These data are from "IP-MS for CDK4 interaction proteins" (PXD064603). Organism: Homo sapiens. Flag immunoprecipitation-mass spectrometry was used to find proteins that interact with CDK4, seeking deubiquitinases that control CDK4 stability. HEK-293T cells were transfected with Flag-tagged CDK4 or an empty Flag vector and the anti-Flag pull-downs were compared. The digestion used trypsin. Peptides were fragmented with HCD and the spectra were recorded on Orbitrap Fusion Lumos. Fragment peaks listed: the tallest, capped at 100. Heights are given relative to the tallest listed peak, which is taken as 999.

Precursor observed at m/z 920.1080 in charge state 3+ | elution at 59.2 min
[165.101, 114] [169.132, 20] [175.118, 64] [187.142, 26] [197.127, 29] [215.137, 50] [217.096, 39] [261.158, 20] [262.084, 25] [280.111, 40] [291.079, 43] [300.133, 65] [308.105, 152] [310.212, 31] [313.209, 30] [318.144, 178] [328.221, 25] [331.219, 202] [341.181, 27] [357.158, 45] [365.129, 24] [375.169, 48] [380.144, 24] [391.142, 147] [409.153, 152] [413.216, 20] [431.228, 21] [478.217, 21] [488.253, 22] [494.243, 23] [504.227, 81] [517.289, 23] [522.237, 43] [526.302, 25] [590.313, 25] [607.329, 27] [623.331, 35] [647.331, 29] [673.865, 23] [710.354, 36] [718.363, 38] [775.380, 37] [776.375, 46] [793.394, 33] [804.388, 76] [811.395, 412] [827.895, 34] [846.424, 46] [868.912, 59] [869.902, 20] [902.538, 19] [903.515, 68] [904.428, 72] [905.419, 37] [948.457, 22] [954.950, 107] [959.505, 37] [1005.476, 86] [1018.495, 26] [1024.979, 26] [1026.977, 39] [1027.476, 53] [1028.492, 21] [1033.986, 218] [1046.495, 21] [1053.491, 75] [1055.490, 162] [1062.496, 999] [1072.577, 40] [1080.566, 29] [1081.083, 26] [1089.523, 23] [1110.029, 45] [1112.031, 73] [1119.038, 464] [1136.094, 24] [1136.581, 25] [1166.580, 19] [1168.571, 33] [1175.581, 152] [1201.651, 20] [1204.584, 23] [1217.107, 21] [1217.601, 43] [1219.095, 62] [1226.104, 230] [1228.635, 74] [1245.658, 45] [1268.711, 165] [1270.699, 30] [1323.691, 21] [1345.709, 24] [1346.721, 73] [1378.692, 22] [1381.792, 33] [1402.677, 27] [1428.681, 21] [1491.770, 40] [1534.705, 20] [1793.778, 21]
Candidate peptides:
1. FC(cam)TLLGGTTADAMC(pam)PILEFEADRR | 90%
Calculated monoisotopic mass: 2757.2924 Da; Backbone bonds with an ion: 16 of 23; Protein: V-type proton ATPase subunit d 1 (ATP6V0D1, P61421); Protein positions: 196-219; Organism: Homo sapiens; Residues whose order the peaks leave open: F1-C2, A12-M13, P15-E18, F19-E20, A21-D22
Assigned peaks: y1 = 175.118, y2 = 331.219, y4 = 517.289, y6 = 793.394, y10 = 1245.658, y10²⁺ = 623.331, y11²⁺ = 710.354, y13²⁺ = 811.395, y14²⁺ = 868.912, y15²⁺ = 904.428, y16²⁺ = 954.950, y17²⁺ = 1005.476, y18²⁺ = 1033.986, y19²⁺ = 1062.496, y20²⁺ = 1119.038, y21²⁺ = 1175.581, y22²⁺ = 1226.104, b2 = 308.105, b3 = 409.153, b4 = 522.237, y2-H2O = 313.209, y6-H2O = 775.380, y6-NH3 = 776.375, y7-NH3 = 905.419, y8-NH3 = 1018.495, y10-NH3 = 1228.635, y11-NH3 = 1402.677, y18-H2O²⁺ = 1024.979, y19-H2O²⁺ = 1053.491, y20-H2O²⁺ = 1110.029, y21-H2O²⁺ = 1166.580, y22-H2O²⁺ = 1217.107, y22-NH3²⁺ = 1217.601, b3-H2O = 391.142, b4-H2O = 504.227, a2 = 280.111, a4 = 494.243, TL-CO internal = 187.142, TL-H2O internal = 197.127, TL internal = 215.137, C(cam)T internal = 262.084, TLL-H2O internal = 310.212, TLL internal = 328.221, C(cam)TL-H2O internal = 357.158, C(cam)TL internal = 375.169, C(cam)TLL internal = 488.253